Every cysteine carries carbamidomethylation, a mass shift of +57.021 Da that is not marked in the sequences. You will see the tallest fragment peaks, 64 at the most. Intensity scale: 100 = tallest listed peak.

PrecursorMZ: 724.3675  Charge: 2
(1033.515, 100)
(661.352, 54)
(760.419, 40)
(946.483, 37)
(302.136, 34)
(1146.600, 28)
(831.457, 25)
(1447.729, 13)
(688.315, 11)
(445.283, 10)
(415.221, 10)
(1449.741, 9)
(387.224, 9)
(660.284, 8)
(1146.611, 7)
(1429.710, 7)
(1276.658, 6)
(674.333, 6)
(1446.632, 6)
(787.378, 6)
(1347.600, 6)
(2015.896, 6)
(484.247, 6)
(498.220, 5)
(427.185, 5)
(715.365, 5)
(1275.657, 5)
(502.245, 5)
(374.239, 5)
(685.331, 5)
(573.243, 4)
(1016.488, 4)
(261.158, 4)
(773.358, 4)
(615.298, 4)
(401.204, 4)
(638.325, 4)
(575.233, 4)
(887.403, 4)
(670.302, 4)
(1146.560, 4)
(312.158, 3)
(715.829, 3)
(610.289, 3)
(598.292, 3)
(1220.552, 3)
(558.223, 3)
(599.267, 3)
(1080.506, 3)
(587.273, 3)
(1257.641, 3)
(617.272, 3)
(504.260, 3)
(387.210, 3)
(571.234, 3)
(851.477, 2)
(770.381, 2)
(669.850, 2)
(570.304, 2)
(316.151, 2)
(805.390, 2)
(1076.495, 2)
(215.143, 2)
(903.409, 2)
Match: TAEISEAVSDAINK (confident)
Calculated mass: 1446.7202 Da
Precursor mass error: +0.2 ppm
Matched intensity: 50%
Bond coverage: 7 of 13
Observed mass: 1446.720 Da
Residues the ladder does not order: T1-A2, E6-D10, N13-K14
Annotation:
  261.158 y2
  374.239 y3
  445.283 y4
  946.483 y9
  1033.515 y10
  1146.600 y11
  1275.657 y12
  638.325 y12++
  302.136 b3
  415.221 b4
  502.245 b5
  1016.488 y10-NH3
  1257.641 y12-H2O
  484.247 b5-H2O
  387.224 a4
  715.365 p-H2O++
  1447.729 p
  401.204 internal-AEIS
  1276.658 y12 M+1

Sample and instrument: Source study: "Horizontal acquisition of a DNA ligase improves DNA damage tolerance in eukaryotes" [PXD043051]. Derived from Adineta vaga. Recorded for this sample: material: whole animal soluble protein extract. Digestion protease: trypsin. The instrument in this experiment was timsTOF Pro.